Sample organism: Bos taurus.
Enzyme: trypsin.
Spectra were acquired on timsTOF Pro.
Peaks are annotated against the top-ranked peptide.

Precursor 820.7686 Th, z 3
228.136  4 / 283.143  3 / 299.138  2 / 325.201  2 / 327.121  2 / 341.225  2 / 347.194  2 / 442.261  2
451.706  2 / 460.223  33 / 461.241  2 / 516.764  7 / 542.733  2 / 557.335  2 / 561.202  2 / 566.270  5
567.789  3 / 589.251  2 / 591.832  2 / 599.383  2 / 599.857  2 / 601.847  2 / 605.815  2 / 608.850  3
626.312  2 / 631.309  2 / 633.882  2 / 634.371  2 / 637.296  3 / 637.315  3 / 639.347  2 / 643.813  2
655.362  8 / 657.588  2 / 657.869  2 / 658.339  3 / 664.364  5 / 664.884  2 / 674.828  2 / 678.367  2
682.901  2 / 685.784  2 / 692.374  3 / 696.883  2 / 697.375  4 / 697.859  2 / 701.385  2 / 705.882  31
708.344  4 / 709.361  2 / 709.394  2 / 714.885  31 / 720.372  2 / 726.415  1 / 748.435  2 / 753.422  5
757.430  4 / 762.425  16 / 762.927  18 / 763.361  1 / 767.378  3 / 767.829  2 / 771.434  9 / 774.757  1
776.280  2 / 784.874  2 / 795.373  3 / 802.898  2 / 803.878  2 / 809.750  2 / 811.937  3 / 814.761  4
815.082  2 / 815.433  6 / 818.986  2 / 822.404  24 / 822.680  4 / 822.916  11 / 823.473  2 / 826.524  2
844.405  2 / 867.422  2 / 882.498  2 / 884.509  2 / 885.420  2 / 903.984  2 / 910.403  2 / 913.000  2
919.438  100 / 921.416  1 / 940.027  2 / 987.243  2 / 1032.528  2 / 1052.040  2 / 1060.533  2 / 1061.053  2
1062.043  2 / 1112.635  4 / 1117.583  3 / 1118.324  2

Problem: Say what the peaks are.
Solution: 228.136 is b2; 341.225 is b3; 442.261 is b4; 451.706 is y8-NH3 2+; 460.223 is y8 2+; 516.764 is y9 2+; 566.270 is y4; 591.832 is b11-NH3 2+; 631.309 is y11 2+; 637.296 is y5; 639.347 is b6-H2O; 655.362 is b12-H2O 2+; 664.364 is b12 2+; 674.828 is y12 2+; 705.882 is b13-H2O 2+; 708.344 is y6; 714.885 is b13 2+; 762.425 is b14-H2O 2+; 762.927 is b14-NH3 2+; 771.434 is b14 2+; 814.761 is precursor-H2O 3+; 815.082 is precursor-NH3 3+; 884.509 is b8; 903.984 is b17-NH3 2+; 919.438 is y8; 1032.528 is y9; 1052.040 is y19-NH3 2+; 1060.533 is y19 2+; 1112.635 is b10

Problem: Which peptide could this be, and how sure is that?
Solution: INLTTNKVDLSQTLPNAAYNNR - secure

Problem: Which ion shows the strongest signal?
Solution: m/z 919.438, ion y8, the last 8 residues (PNAAYNNR), charge 1+.